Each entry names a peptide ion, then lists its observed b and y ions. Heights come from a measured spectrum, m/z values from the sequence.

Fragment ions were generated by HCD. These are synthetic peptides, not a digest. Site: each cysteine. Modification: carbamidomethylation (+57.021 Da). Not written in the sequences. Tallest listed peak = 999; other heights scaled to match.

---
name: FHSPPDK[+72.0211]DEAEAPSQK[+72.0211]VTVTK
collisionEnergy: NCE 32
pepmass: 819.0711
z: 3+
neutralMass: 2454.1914
peaks:
  1059.604: 999  # y_9
  530.306: 565  # y_9++
  285.135: 545  # b_2
  441.211: 390  # b_7++
  341.153: 389  # b_6++
  147.113: 357  # y_1
  1042.523: 311  # y_18++
  563.246: 266  # b_9++
  996.442: 243  # b_8
  1125.485: 241  # b_9
  438.263: 240  # y_7++
  248.160: 217  # y_2
  372.167: 209  # b_3
  565.824: 199  # y_10++
  1325.564: 194  # b_11
  598.765: 192  # b_10++
  1196.522: 190  # b_10
  448.277: 187  # y_4
  347.229: 185  # y_3
  566.272: 176  # b_5
  681.299: 93  # b_6
  881.415: 86  # b_7
  663.286: 60  # b_11++
  498.725: 60  # b_8++
  1259.684: 49  # y_11
  875.520: 42  # y_7
  547.345: 38  # y_5
  962.552: 27  # y_8
  143.071: 21  # b_2++

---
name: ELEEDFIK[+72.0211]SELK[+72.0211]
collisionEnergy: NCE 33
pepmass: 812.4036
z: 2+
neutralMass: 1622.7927
peaks:
  748.409: 999  # y_5
  548.293: 974  # y_4
  861.493: 608  # y_6
  1381.673: 568  # y_10
  1123.588: 466  # y_8
  243.134: 400  # b_2
  1008.561: 400  # y_7
  1252.631: 385  # y_9
  461.261: 88  # y_3

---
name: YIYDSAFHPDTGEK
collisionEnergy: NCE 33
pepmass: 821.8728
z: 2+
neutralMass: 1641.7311
peaks:
  646.304: 999  # y_6
  1366.591: 540  # y_12
  277.155: 318  # b_2
  434.225: 298  # y_4
  1367.590: 297  # b_12
  1088.501: 263  # y_10
  783.363: 252  # y_7
  1203.528: 249  # y_11
  930.432: 179  # y_8
  683.799: 155  # y_12++
  1001.469: 133  # y_9
  684.299: 100  # b_12++
  147.113: 94  # y_1
  549.251: 76  # y_5
  544.754: 71  # y_10++
  333.177: 65  # y_3
  602.267: 53  # y_11++
  392.185: 50  # y_7++
  997.441: 49  # b_8
  1209.521: 35  # b_10
  555.245: 25  # b_4
  713.314: 25  # b_6
  740.341: 24  # y_13++
  276.155: 23  # y_2
  1479.675: 16  # y_13
  440.218: 15  # b_3
  1496.633: 14  # b_13
  465.719: 13  # y_8++
  642.277: 11  # b_5
  501.238: 11  # y_9++

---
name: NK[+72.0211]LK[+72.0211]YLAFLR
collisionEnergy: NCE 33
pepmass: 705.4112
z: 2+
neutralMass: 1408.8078
peaks:
  1095.656: 999  # y_8
  982.572: 892  # y_7
  315.166: 812  # b_2
  782.456: 676  # y_6
  428.250: 265  # b_3
  619.393: 235  # y_5
  506.309: 214  # y_4
  175.119: 133  # y_1
  435.271: 112  # y_3
  288.203: 55  # y_2
  628.366: 46  # b_4
  648.390: 18  # y_9++
  791.430: 14  # b_5
  491.790: 12  # y_7++
  1295.772: 11  # y_9
  975.551: 5  # b_7

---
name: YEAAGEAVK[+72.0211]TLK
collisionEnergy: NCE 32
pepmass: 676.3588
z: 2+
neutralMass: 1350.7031
peaks:
  293.113: 999  # b_2
  1059.604: 727  # y_10
  917.530: 659  # y_8
  364.150: 583  # b_3
  988.567: 332  # y_9
  147.113: 314  # y_1
  731.466: 288  # y_6
  561.361: 227  # y_4
  660.429: 226  # y_5
  860.509: 194  # y_7
  361.245: 140  # y_3
  1188.647: 68  # y_11
  260.197: 40  # y_2
  621.251: 33  # b_6
  435.187: 30  # b_4
  496.240: 29  # b_9++
  494.787: 25  # y_9++
  1205.605: 9  # b_11

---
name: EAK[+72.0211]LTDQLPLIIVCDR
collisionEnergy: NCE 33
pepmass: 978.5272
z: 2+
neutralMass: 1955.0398
peaks:
  401.203: 999  # b_3
  175.119: 847  # y_1
  971.504: 276  # b_8
  290.146: 91  # y_2
  514.287: 81  # b_4
  858.420: 68  # b_7

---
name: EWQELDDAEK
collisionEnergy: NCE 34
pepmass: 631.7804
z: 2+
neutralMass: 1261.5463
peaks:
  819.373: 999  # y_7
  690.330: 844  # y_6
  577.246: 796  # y_5
  462.219: 472  # y_4
  947.432: 454  # y_8
  347.193: 384  # y_3
  147.113: 360  # y_1
  276.155: 253  # y_2
  316.129: 99  # b_2
  444.188: 47  # b_3
  345.669: 43  # y_6++
  573.230: 27  # b_4

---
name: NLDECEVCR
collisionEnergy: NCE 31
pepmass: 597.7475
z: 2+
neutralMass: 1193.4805
peaks:
  967.361: 999  # y_7
  175.119: 911  # y_1
  723.291: 411  # y_5
  228.134: 396  # b_2
  852.334: 360  # y_6
  434.218: 296  # y_3
  335.150: 179  # y_2
  563.261: 140  # y_4
  343.161: 129  # b_3
  472.204: 73  # b_4
  426.671: 35  # y_6++
  484.184: 32  # y_7++
  632.234: 9  # b_5
  362.149: 8  # y_5++
  761.277: 4  # b_6
  1080.445: 4  # y_8

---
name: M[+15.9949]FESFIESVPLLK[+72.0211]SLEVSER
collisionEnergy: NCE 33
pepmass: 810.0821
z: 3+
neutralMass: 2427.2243
peaks:
  1342.758: 999  # y_11
  819.421: 935  # y_7
  1019.526: 595  # b_17++
  1019.537: 595  # y_8
  1132.621: 450  # y_9
  175.119: 356  # y_1
  619.305: 297  # y_5
  732.389: 296  # y_6
  671.882: 291  # y_11++
  391.194: 267  # y_3
  490.262: 262  # y_4
  424.154: 239  # b_3
  295.111: 192  # b_2
  771.338: 139  # b_6
  658.254: 123  # b_5
  1245.705: 119  # y_10
  511.186: 108  # b_4
  900.381: 80  # b_7
  987.413: 68  # b_8
  304.162: 57  # y_2
  566.814: 45  # y_9++

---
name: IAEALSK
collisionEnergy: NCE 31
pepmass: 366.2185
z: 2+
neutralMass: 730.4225
peaks:
  618.346: 999  # y_6
  547.309: 638  # y_5
  185.128: 392  # b_2
  234.145: 374  # y_2
  418.266: 256  # y_4
  347.229: 149  # y_3
  147.113: 114  # y_1
  385.208: 67  # b_4
  314.171: 67  # b_3
  309.676: 25  # y_6++
  274.158: 3  # y_5++
  585.324: 2  # b_6
  498.292: 2  # b_5